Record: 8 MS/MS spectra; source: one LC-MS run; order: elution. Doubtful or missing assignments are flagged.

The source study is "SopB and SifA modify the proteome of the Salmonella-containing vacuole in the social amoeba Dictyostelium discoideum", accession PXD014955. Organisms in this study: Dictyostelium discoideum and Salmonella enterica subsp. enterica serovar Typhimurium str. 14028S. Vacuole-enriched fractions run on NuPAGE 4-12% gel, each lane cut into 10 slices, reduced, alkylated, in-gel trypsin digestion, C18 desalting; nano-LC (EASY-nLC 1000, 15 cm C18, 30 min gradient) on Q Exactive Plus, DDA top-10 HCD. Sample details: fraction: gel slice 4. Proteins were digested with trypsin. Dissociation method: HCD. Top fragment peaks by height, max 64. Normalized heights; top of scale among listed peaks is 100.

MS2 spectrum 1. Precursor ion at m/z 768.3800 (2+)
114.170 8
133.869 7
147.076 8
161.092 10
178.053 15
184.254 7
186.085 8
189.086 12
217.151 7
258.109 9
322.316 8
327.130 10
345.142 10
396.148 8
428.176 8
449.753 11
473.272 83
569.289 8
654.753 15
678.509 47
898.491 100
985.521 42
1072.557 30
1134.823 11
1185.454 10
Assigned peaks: 161.092 a2 | 189.086 b2 | 258.109 b3-18 | 345.142 b4-18 | 449.753 y8^2+ | 473.272 y4 | 898.491 y8 | 985.521 y9 | 1072.557 y10
Sequences that fit:
#1 TSSSTSSPSIQPQTK (0.90)
Theoretical neutral mass: 1534.7475 Da; Error: -1.3 ppm; Residues the ladder does not order: T1-S2, S3-T5, P8-Q11, P12-K15

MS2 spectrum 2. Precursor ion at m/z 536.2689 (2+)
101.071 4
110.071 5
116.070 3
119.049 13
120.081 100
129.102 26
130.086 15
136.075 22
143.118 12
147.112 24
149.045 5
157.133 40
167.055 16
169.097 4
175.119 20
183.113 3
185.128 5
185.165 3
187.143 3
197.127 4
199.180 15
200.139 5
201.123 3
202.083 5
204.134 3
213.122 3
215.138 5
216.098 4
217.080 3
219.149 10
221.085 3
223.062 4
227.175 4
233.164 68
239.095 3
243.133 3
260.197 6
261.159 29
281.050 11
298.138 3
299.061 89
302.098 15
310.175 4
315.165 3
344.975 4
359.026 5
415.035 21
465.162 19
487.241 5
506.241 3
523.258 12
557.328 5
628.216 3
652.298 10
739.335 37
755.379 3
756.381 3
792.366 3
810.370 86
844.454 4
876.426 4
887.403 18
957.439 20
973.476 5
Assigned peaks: none made
Sequences that fit: unidentified

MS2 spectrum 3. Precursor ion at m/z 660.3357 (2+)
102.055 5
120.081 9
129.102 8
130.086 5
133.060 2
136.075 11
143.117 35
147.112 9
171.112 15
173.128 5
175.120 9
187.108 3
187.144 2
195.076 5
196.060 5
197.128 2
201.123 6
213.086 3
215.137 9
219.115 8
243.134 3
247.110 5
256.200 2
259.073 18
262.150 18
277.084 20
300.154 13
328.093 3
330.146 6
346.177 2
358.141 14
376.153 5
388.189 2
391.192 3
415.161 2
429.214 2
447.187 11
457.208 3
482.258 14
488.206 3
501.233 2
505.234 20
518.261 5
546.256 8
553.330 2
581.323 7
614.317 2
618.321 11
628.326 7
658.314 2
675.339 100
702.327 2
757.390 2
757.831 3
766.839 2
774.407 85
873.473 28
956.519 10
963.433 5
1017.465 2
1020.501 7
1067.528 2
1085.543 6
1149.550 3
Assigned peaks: 102.055 imm E | 143.117 a2 | 171.112 b2 | 175.120 y1 | 215.137 IE-28 internal | 219.115 M[+15.9949]V-28 internal | 243.134 IE internal | 247.110 M[+15.9949]V internal | 259.073 EM[+15.9949]-18 internal | 262.150 y2 | 277.084 EM[+15.9949] internal | 300.154 b3 | 346.177 M[+15.9949]VV internal | 358.141 EM[+15.9949]V-18 internal | 376.153 EM[+15.9949]V internal | 391.192 y3 | 447.187 b4 | 482.258 b5-64 | 488.206 y4-17 | 505.234 y4 | 518.261 a5 | 546.256 b5 | 581.323 b6-64 | 618.321 y5 | 658.314 y6-17 | 675.339 y6 | 757.390 y7-17 | 774.407 y7 | 873.473 y8 | 1020.501 y9 | 1149.550 y10
Sequences that fit:
#1 GIEM[+15.9949]VVGINESR (0.99)
Theoretical neutral mass: 1318.6551 Da; Error: +1.3 ppm; Residues the ladder does not order: G1-I2

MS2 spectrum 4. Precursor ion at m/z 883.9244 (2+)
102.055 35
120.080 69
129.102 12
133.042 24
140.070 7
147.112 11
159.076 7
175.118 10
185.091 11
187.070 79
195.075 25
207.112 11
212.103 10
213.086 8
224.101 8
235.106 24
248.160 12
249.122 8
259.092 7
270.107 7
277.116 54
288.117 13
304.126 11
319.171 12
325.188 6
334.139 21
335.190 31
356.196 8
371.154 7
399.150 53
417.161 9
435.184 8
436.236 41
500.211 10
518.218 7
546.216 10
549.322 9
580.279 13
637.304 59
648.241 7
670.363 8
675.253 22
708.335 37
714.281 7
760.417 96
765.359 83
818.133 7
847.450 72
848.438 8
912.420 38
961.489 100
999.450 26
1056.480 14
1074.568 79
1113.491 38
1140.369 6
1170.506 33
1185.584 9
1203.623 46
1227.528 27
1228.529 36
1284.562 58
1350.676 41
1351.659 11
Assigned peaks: 102.055 a1 | 120.080 imm F | 129.102 y1-18 | 147.112 y1 | 159.076 TG internal | 185.091 SP internal | 187.070 GE internal | 212.103 PN internal | 213.086 b2-18 | 248.160 y2 | 249.122 EF-28 internal | 270.107 b3-18 | 277.116 EF internal | 288.117 b3 | 334.139 GEF internal | 335.190 y3 | 399.150 b4-18 | 417.161 b4 | 435.184 TGEF internal | 436.236 y4 | 546.216 b5-18 | 549.322 y5 | 675.253 b6-18 | 760.417 y7 | 847.450 y8 | 961.489 y9 | 1074.568 y10 | 1185.584 y11-18 | 1203.623 y11 | 1350.676 y12
Sequences that fit:
#1 ETGEFELNSPNLTSTK (0.99)
Theoretical neutral mass: 1765.8370 Da; Error: -1.6 ppm; Residues the ladder does not order: E1-G3, P10-N11

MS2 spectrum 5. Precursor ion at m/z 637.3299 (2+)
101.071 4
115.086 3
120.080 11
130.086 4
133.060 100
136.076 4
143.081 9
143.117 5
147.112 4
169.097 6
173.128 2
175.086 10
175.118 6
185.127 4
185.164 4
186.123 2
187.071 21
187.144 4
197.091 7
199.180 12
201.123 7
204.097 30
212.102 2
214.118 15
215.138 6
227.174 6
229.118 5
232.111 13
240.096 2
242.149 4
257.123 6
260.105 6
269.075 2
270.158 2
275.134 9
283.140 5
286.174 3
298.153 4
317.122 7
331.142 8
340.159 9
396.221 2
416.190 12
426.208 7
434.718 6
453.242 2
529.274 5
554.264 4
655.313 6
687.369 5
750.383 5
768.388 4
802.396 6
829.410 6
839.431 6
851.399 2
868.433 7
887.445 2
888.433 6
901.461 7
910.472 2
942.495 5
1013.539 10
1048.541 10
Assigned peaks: none made
Sequences that fit: no peptide assigned

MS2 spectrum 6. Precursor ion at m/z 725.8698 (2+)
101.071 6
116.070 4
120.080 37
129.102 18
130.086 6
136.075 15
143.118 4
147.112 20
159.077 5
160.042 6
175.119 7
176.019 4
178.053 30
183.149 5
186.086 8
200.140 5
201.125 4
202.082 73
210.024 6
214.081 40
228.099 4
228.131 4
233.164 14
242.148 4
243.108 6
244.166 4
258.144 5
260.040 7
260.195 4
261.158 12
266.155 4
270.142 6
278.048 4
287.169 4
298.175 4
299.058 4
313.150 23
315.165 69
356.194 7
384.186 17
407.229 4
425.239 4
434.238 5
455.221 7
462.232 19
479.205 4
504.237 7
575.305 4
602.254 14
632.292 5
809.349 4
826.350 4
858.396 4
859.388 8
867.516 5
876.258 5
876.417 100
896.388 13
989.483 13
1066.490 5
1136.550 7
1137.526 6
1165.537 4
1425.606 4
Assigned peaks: 101.071 imm Q | 120.080 imm F | 129.102 y1-18 | 130.086 y1-17 | 147.112 y1 | 200.140 NL-28 internal | 202.082 b2 | 228.131 NL internal | 233.164 LF-28 internal | 243.108 QN internal | 258.144 y2-17 | 261.158 LF internal | 287.169 a3 | 315.165 b3 | 434.238 a4 | 462.232 b4 | 504.237 y4 | 602.254 PFQND internal | 632.292 y5 | 859.388 y7-17 | 876.417 y7
Sequences that fit:
#1 SNLFIPFQNDQK (0.95)
Theoretical neutral mass: 1449.7252 Da; Error: -0.1 ppm; Residues the ladder does not order: S1-N2, P6-F7, N9-Q11

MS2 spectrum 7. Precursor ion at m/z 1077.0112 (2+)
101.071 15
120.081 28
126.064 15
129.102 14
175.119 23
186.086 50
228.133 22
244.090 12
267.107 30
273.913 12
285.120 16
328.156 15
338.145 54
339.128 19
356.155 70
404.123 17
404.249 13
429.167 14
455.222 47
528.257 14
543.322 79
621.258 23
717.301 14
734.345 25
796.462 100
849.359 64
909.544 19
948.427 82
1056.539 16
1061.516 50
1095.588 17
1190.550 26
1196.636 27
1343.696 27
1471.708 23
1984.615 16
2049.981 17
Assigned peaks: none made
Sequences that fit: no reliable match

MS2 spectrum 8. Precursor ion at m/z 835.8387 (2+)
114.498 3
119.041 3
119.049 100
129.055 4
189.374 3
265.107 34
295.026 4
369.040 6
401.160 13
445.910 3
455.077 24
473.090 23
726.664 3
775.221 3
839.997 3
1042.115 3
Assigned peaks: none made
Sequences that fit: unassigned